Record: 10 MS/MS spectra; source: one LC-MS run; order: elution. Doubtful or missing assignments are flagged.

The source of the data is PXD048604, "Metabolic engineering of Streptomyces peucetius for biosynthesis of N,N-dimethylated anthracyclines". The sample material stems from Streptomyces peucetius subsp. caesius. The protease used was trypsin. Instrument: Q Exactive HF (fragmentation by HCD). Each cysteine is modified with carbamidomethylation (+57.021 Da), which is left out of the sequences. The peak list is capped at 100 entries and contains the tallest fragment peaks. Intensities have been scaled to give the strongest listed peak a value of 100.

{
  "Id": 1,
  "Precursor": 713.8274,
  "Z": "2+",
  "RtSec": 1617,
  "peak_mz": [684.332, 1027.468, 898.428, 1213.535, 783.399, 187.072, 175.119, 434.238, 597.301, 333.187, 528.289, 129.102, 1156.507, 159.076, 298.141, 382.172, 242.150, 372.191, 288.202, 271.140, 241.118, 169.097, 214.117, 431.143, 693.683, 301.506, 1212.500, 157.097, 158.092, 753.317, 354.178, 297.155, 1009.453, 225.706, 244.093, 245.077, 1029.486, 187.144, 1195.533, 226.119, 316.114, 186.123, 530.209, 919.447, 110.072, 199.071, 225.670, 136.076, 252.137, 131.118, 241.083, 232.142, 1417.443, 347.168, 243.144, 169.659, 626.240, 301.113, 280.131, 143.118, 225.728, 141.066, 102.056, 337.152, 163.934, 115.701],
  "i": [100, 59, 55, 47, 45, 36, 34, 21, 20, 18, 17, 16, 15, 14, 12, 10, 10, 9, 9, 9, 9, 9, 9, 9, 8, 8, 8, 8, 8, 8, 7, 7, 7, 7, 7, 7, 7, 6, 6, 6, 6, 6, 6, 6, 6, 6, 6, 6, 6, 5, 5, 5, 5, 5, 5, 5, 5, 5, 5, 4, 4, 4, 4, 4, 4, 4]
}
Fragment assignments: 175.119 y1+ +R | 232.142 y2+ +G | 347.168 y3+ +D | 753.317 y6+ +YQD | 1212.500 y11+ | 1195.533 b11+ | 158.092 y1-NH3+ | 187.144 a2+ | 136.076 imm(Y)
Peptide call: LTGSSDLYQDDGR
Estimated confidence: toss-up, 50%

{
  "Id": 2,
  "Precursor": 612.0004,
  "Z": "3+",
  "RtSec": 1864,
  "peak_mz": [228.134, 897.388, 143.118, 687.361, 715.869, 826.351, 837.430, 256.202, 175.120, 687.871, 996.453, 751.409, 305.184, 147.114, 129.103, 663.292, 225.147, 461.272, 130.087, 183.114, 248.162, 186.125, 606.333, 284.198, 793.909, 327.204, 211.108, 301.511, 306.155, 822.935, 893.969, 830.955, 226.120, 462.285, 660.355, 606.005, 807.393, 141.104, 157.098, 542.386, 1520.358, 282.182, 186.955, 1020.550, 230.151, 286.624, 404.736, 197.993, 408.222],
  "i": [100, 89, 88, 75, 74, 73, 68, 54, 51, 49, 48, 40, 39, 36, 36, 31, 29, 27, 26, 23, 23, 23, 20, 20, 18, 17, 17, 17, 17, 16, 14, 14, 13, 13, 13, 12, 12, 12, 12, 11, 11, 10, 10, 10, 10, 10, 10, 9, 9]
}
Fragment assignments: 147.114 y1+ +K | 248.162 y2+ +T | 305.184 y3+ +G | 461.272 y5+ +GV | 687.361 b12++ | 715.869 b13++ +G | 793.909 b15++ +VG | 129.103 y1-H2O+ | 130.087 y1-NH3+ | 230.151 y2-H2O+ | 606.005 precursor-H2O+++ | 606.333 precursor-NH3+++
Peptide call: RYERPLLASATDGVGTK
Estimated confidence: very likely, 90%
Mass error: +2.7 ppm | Intensity explained: 27%
Likely co-fragmented peptide: LNVAYNCVDR/2 at m/z 612.30, with 175.120 y1+ | 228.134 b2+ | 327.204 b3+ | 663.292 y5+ | 826.351 y6+ | 897.388 y7+ | 996.453 y8+

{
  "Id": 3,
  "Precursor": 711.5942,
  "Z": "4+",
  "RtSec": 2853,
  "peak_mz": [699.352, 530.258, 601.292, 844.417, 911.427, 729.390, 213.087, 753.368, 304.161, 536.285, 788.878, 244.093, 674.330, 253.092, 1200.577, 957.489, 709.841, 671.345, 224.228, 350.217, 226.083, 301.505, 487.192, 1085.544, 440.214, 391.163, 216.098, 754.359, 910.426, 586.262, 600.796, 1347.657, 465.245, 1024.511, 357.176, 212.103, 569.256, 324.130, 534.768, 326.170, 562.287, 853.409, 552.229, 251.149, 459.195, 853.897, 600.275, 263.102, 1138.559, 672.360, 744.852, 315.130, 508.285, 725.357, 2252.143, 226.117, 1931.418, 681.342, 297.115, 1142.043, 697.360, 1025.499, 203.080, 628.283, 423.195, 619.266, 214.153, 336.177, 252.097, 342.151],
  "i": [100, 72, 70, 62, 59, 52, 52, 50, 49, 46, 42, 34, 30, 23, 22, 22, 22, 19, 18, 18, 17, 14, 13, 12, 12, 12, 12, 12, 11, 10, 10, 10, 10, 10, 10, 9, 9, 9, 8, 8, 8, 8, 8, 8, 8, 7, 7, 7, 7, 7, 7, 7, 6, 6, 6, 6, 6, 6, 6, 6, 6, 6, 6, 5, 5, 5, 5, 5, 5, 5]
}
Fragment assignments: 304.161 y2+ +ER | 530.258 y4+ +PE | 601.292 y5+ +A | 729.390 y6+ +K | 844.417 y7+ +D | 957.489 y8+ +I | 1085.544 y9+ +Q | 1200.577 y10+ +D | 600.796 y10++ | 1347.657 y11+ +F | 674.330 y11++ | 709.841 y12++ +A | 753.368 y13++ +S | 788.878 y14++ +A | 853.409 y15++ +E | 910.426 y16++ +N | 350.217 b3+ +VLH | 465.245 b4+ +D | 536.285 b5+ +A | 699.352 b6+ +Y | 911.427 b8+ +PD | 1024.511 b9+ +L | 1138.559 b10+ +N | 534.768 y9-NH3++ | 744.852 y13-NH3++ | 681.342 b6-H2O+ | 508.285 a5+ | 213.087 PD internal | 216.098 NE-CO internal | 226.083 NE-H2O internal | 244.093 NE internal | 251.149 LH internal | 253.092 HD internal | 263.102 FD internal | 315.130 NEA internal | 324.130 HDA internal | 326.170 PDL internal | 357.176 LNE internal | 391.163 FDQ internal | 440.214 PDLN internal | 487.192 HDAY internal | 569.256 PDLNE internal
Peptide call: VLHDAYPDLNEASAFDQIDKAPEER
Estimated confidence: near certain, 99%
Mass error: +2.4 ppm | Intensity explained: 83%

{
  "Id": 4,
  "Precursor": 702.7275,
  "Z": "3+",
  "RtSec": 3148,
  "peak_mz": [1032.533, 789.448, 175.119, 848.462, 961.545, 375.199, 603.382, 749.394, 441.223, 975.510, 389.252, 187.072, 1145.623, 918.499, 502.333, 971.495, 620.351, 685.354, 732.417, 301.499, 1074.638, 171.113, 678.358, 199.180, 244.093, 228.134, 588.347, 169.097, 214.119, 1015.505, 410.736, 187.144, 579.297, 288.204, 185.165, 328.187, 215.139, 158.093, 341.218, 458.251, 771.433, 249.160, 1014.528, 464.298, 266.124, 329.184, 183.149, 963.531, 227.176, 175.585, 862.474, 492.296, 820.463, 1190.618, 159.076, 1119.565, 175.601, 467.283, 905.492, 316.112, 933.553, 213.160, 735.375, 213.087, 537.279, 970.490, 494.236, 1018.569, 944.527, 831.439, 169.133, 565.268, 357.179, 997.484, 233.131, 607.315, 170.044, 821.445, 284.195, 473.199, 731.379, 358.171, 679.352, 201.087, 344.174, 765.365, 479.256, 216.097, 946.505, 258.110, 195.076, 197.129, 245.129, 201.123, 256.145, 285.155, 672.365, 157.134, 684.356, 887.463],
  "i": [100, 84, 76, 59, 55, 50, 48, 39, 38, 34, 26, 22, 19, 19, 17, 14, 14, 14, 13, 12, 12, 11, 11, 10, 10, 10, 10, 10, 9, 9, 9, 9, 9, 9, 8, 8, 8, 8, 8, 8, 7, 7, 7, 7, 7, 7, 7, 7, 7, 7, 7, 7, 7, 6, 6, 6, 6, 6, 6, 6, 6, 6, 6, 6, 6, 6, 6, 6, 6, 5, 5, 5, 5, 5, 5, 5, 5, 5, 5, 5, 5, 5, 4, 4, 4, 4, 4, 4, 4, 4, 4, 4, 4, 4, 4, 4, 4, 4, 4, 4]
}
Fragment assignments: 175.119 y1+ +R | 288.204 y2+ +I | 389.252 y3+ +T | 502.333 y4+ +L | 603.382 y5+ +T | 732.417 y6+ +E | 789.448 y7+ +G | 918.499 y8+ +E | 975.510 y9+ +G | 1032.533 y10+ +G | 1145.623 y11+ +L | 171.113 b2+ +GL | 284.195 b3+ +L | 492.296 b5+ +AH | 620.351 b6+ +Q | 749.394 b7+ +E | 375.199 b7++ | 848.462 b8+ +V | 961.545 b9+ +L | 1074.638 b10+ +L | 158.093 y1-NH3+ | 771.433 y7-H2O+ | 479.256 y9-H2O++ | 1014.528 y10-H2O+ | 1015.505 y10-NH3+ | 731.379 b7-H2O+ | 831.439 b8-NH3+ | 944.527 b9-NH3+ | 679.352 b14-NH3++ | 464.298 a5+ | 820.463 a8+ | 933.553 a9+ | 159.076 GE-CO internal | 185.165 VL-CO internal | 187.072 GE internal | 187.144 TL-CO internal | 197.129 TL-H2O internal | 199.180 LL-CO internal | 213.160 VL internal | 215.139 TL internal | 227.176 LL internal | 228.134 LGG internal | 244.093 GGE internal | 258.110 QE internal | 266.124 HQ internal | 316.112 EGE internal | 341.218 LLGG internal | 357.179 QEV internal | 494.236 HQEV internal
Peptide call: GLLAHQEVLLGGEGETLTIR
Estimated confidence: near certain, 99%
Mass error: +6.0 ppm | Intensity explained: 72%

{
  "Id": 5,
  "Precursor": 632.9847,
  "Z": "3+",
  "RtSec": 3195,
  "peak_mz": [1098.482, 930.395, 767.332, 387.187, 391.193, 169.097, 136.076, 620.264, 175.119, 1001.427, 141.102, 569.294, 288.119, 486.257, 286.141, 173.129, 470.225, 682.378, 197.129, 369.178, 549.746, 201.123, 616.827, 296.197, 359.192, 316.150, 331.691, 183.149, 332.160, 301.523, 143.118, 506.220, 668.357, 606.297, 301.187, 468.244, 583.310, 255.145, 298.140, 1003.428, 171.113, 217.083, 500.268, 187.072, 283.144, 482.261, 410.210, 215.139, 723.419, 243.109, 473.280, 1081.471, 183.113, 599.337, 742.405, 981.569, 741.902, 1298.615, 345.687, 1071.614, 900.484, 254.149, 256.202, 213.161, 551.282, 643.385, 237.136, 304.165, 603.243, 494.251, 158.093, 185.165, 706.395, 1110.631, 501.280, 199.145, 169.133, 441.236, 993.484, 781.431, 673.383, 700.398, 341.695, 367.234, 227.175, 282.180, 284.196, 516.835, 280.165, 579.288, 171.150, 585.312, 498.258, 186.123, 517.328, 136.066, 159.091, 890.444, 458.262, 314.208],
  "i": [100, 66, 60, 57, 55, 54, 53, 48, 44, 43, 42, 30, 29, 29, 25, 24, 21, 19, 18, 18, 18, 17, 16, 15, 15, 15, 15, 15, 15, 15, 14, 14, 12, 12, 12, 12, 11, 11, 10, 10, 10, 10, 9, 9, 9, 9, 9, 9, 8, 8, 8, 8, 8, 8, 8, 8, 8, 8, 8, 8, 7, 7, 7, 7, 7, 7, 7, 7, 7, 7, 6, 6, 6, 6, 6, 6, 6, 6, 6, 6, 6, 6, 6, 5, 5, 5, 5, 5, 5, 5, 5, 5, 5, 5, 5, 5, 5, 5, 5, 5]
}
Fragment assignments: 175.119 y1+ +R | 304.165 y2+ +E | 391.193 y3+ +S | 506.220 y4+ +D | 620.264 y5+ +N | 767.332 y6+ +F | 930.395 y7+ +Y | 1001.427 y8+ +A | 1098.482 y9+ +P | 549.746 y9++ | 1298.615 y11+ +TV | 201.123 b2+ +VT | 316.150 b3+ +D | 387.187 b4+ +A | 486.257 b5+ +V | 599.337 b6+ +I | 158.093 y1-NH3+ | 603.243 y5-NH3+ | 183.113 b2-H2O+ | 298.140 b3-H2O+ | 369.178 b4-H2O+ | 468.244 b5-H2O+ | 682.378 b7-H2O+ | 173.129 a2+ | 359.192 a4+ | 458.262 a5+ | 141.102 PA-CO internal | 143.118 AV-CO internal | 169.097 PA internal | 169.133 VP-CO internal | 171.113 AV internal | 185.165 VI-CO internal | 187.072 DA internal | 197.129 VP internal | 213.161 VI internal | 215.139 IT internal | 217.083 TD internal | 284.196 AVI internal | 286.141 DAV internal | 288.119 TDA internal | 296.197 VIT-H2O internal | 314.208 VIT internal | 332.160 PAY internal | 136.076 imm(Y)
Peptide call: VTDAVITVPAYFNDSER
Estimated confidence: near certain, 99%
Mass error: +3.0 ppm | Intensity explained: 69%

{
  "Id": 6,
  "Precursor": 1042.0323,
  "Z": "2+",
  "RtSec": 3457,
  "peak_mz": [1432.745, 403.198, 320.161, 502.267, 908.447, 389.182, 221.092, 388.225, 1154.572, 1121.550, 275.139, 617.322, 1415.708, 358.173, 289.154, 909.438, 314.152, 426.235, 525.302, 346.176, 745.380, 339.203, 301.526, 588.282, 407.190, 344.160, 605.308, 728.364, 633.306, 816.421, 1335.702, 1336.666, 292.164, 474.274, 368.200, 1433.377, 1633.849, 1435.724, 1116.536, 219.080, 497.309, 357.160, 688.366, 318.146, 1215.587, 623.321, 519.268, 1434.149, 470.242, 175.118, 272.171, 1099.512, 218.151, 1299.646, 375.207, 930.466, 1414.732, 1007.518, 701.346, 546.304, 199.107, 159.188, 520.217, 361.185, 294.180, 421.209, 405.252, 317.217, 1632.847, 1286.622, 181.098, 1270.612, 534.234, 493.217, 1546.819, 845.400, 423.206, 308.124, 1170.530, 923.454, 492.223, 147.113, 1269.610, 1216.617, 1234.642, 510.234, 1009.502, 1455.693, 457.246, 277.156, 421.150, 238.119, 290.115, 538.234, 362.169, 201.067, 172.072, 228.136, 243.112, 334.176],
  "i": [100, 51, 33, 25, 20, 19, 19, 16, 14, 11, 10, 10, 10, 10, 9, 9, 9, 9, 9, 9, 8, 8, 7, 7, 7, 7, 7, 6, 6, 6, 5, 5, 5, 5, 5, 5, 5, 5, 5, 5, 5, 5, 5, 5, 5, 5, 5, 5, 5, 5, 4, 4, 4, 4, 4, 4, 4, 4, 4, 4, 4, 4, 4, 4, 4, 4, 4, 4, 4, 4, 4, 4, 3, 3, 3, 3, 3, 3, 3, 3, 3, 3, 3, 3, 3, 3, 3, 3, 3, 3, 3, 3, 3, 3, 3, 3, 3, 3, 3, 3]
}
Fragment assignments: 147.113 y1+ +K | 218.151 y2+ +A | 317.217 y3+ +V | 617.322 y6+ +NGE | 745.380 y7+ +Q | 908.447 y8+ +Y | 1007.518 y9+ +V | 1121.550 y10+ +N | 1234.642 y11+ +L | 1335.702 y12+ +T | 1432.745 y13+ +P | 1632.847 y15+ +SI | 221.092 b2+ +YG | 320.161 b3+ +V | 538.234 b5+ +MS | 728.364 y7-NH3+ | 1216.617 y11-H2O+ | 1414.732 y13-H2O+ | 1415.708 y13-NH3+ | 520.217 b5-H2O+ | 633.306 b6-H2O+ | 292.164 a3+ | 318.146 VMS internal | 426.235 PTLN internal | 525.302 PTLNV internal | 688.366 PTLNVY internal | 1633.849 y15+ M+1
Peptide call: YGVMSIPTLNVYQNGEVAK
Estimated confidence: near certain, 99%
Mass error: +2.1 ppm | Intensity explained: 41%

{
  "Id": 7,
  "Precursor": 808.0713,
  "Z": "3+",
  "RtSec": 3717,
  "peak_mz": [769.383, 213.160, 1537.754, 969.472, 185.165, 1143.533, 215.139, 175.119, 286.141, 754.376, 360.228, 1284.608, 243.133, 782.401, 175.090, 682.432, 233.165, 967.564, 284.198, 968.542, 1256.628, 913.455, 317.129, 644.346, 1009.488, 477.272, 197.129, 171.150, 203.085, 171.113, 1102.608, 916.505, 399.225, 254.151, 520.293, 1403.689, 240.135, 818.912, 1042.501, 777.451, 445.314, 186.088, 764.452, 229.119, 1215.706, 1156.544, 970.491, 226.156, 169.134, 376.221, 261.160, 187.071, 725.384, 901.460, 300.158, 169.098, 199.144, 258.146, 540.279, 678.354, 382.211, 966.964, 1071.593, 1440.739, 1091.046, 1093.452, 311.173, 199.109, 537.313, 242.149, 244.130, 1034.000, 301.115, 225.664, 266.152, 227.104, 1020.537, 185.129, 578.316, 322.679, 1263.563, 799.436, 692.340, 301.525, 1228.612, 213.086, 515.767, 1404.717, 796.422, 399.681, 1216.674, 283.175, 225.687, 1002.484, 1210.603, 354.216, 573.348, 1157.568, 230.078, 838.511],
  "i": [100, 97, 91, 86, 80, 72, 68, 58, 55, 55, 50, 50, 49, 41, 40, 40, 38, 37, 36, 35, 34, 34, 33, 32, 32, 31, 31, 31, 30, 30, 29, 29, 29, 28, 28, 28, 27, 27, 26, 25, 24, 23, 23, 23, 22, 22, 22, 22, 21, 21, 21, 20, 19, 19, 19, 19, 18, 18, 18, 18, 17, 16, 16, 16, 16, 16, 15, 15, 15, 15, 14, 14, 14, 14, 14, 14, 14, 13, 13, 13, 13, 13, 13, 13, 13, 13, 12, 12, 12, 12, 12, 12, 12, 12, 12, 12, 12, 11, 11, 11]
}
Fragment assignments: 445.314 y4+ | 1009.488 y9+ | 1156.544 y10+ +F | 1284.608 y12+ +GA | 692.340 y13++ +V | 1537.754 y15+ +PG | 769.383 y15++ | 818.912 y16++ +V | 203.085 b2+ +AM | 317.129 b3+ +N | 175.090 a2+
Peptide call: AMNADGLLVPGVGAFSACMDGLKK
Estimated confidence: very likely, 90%
Mass error: +2.7 ppm | Intensity explained: 17%

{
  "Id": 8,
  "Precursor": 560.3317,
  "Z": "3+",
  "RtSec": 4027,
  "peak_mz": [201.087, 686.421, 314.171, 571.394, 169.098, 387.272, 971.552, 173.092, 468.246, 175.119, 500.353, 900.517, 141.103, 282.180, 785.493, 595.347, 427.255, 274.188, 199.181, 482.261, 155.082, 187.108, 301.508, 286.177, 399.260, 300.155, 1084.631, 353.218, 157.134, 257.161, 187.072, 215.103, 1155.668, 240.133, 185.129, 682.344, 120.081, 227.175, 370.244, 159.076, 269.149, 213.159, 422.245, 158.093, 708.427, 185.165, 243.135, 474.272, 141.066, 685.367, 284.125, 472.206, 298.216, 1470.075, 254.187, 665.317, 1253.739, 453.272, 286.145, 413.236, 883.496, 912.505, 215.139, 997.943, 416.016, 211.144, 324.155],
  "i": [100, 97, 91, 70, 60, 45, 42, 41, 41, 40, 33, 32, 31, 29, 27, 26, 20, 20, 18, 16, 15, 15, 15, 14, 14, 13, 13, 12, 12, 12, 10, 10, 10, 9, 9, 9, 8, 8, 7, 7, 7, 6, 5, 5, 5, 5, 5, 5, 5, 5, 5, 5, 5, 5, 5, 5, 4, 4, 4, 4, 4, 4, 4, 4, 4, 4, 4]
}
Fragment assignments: 175.119 y1+ +R | 274.188 y2+ +V | 387.272 y3+ +L | 500.353 y4+ +I | 571.394 y5+ +A | 686.421 y6+ +D | 785.493 y7+ +V | 900.517 y8+ +D | 971.552 y9+ +A | 1084.631 y10+ +I | 1155.668 y11+ +A | 201.087 b2+ +AE | 314.171 b3+ +L | 427.255 b4+ +I | 595.347 b6+ +PA | 708.427 b7+ +I | 158.093 y1-NH3+ | 257.161 y2-NH3+ | 370.244 y3-NH3+ | 883.496 y8-NH3+ | 173.092 a2+ | 286.177 a3+ | 399.260 a4+ | 141.103 PA-CO internal | 157.134 AI-CO internal | 159.076 AD-CO internal | 169.098 PA internal | 185.129 AI internal | 185.165 LV-CO internal | 187.072 AD internal | 187.108 DV-CO internal | 199.181 LI-CO internal | 211.144 IP internal | 213.159 LV internal | 215.103 DV internal | 215.139 EL-CO internal | 227.175 LI internal | 243.135 EL internal | 282.180 IPA internal | 298.216 AIL internal | 300.155 IAD internal | 353.218 PAIA internal | 453.272 ELIP internal | 468.246 PAIAD internal
Peptide call: AELIPAIADVDAILVR
Estimated confidence: near certain, 99%
Mass error: +4.0 ppm | Intensity explained: 88%

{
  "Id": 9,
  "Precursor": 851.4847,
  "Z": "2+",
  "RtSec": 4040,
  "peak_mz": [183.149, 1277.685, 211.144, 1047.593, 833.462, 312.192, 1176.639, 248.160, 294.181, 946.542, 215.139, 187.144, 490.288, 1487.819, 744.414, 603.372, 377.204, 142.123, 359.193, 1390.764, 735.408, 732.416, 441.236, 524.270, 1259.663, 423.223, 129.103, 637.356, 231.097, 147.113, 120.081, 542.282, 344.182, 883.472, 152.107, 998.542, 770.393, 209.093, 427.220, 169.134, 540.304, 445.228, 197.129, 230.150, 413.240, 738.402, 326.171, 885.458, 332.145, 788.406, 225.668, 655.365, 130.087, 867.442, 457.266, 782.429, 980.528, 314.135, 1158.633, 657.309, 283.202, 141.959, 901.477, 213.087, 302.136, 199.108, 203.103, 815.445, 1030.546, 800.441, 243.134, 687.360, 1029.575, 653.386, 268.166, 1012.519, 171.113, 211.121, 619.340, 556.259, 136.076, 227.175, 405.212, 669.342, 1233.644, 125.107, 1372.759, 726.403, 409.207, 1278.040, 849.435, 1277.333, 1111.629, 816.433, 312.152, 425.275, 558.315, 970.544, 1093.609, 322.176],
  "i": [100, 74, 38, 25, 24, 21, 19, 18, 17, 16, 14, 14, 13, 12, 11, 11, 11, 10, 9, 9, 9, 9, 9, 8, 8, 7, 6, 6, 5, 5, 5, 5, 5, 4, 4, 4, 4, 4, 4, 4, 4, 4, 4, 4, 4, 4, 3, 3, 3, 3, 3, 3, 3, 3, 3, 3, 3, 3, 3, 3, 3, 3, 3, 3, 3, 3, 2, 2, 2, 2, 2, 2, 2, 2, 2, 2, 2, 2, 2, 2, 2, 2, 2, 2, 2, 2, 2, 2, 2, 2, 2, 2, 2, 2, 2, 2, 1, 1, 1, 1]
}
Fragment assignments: 147.113 y1+ +K | 248.160 y2+ +T | 377.204 y3+ +E | 490.288 y4+ +L | 603.372 y5+ +L | 732.416 y6+ +E | 833.462 y7+ +T | 946.542 y8+ +L | 1047.593 y9+ +T | 1176.639 y10+ +E | 1277.685 y11+ +T | 1390.764 y12+ +I | 1487.819 y13+ +P | 744.414 y13++ | 215.139 b2+ +LT | 312.192 b3+ +P | 425.275 b4+ +I | 655.365 b6+ +TE | 970.544 b9+ +TLT | 129.103 y1-H2O+ | 130.087 y1-NH3+ | 230.150 y2-H2O+ | 359.193 y3-H2O+ | 815.445 y7-H2O+ | 816.433 y7-NH3+ | 1029.575 y9-H2O+ | 1158.633 y10-H2O+ | 1259.663 y11-H2O+ | 1372.759 y12-H2O+ | 735.408 y13-H2O++ | 197.129 b2-H2O+ | 294.181 b3-H2O+ | 637.356 b6-H2O+ | 738.402 b7-H2O+ | 187.144 a2+ | 171.113 TP-CO internal | 183.149 PI-CO internal | 199.108 TP internal | 203.103 TE-CO internal | 211.144 PI internal | 213.087 TE-H2O internal | 227.175 LL internal | 231.097 TE internal | 243.134 EL internal | 314.135 TET-H2O internal | 326.171 ITE-H2O internal | 332.145 TET internal | 344.182 ITE internal | 413.240 TPIT internal | 441.236 PITE internal | 445.228 ITET internal | 457.266 LTEL internal | 542.282 PITET internal
Peptide call: LTPITETLTELLETK
Estimated confidence: near certain, 99%
Mass error: +5.9 ppm | Intensity explained: 81%

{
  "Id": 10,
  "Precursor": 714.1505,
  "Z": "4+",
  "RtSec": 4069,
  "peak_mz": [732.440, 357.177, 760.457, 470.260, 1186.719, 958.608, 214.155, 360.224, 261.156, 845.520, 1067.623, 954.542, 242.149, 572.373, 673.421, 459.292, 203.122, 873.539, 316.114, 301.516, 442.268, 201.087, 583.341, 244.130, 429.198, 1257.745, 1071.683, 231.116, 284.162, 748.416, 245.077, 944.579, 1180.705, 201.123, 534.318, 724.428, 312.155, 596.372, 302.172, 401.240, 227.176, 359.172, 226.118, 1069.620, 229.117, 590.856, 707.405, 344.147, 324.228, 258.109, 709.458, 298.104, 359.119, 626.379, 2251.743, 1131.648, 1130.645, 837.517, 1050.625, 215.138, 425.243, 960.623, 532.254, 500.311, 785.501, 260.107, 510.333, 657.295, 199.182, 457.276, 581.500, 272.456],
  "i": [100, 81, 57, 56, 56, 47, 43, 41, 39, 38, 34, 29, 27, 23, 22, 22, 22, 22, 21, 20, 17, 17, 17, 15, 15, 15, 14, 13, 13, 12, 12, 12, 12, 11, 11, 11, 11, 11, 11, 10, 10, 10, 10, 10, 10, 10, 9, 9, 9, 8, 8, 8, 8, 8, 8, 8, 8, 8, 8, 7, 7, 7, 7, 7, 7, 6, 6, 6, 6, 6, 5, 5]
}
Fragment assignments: 261.156 y2+ +NK | 360.224 y3+ +V | 459.292 y4+ +V | 572.373 y5+ +L | 673.421 y6+ +T | 760.457 y7+ +S | 873.539 y8+ +L | 944.579 y9+ +A | 1130.645 y11+ +GE | 231.116 b2+ +VM | 359.172 b3+ +Q | 954.542 b9+ | 1067.623 b10+ +I | 534.318 b10++ | 1180.705 b11+ +I | 590.856 b11++ | 626.379 b12++ +A | 748.416 b14++ +ED | 244.130 y2-NH3+ | 442.268 y4-NH3+ | 203.122 a2+ | 258.109 GEA internal | 284.162 LST-H2O internal | 298.104 AED-H2O internal | 302.172 LST internal | 316.114 AED internal | 324.228 PLL internal | 344.147 EDV internal | 401.240 STLV internal | 429.198 IAED internal | 1131.648 y11+ M+1
Peptide call: VMQSGKPLLIIAEDVEGEALSTLVVNK
Estimated confidence: near certain, 99%
Mass error: +5.6 ppm | Intensity explained: 42%